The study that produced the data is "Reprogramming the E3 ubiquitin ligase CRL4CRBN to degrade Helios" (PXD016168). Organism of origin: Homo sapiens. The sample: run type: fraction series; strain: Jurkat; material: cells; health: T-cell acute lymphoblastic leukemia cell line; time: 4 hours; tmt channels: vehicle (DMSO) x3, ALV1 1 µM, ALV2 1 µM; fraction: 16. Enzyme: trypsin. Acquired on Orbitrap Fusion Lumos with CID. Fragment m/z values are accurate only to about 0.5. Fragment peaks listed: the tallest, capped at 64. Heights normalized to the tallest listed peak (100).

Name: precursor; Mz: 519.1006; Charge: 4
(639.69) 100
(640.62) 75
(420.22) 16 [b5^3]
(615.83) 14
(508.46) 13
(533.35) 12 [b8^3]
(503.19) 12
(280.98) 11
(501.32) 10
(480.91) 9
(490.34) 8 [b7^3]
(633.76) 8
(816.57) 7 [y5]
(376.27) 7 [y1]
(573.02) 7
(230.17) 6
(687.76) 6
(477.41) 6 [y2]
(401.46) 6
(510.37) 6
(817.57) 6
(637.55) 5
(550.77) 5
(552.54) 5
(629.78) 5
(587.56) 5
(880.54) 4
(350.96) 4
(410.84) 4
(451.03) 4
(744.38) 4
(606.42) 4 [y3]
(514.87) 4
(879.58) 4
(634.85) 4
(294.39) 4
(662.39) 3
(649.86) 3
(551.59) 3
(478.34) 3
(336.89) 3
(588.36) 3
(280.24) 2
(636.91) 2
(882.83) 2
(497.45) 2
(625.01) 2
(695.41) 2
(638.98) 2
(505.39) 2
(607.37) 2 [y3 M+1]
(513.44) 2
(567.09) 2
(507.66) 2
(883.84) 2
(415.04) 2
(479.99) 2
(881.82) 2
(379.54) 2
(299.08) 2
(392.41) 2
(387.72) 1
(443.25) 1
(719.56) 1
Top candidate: [+229.1629]-K[+229.1629]LTVK[+229.1629]PIETK[+229.1629] (almost certain)
Chemical formula: C85[13C]16H177N17[15N]4O23
Precursor mass error: -0.6 ppm
Source protein: PSME3-interacting protein (PSME3IP1, Q9GZU8)
Protein positions: 135-144
Organism: Homo sapiens
Neutral mass: 2072.373 Da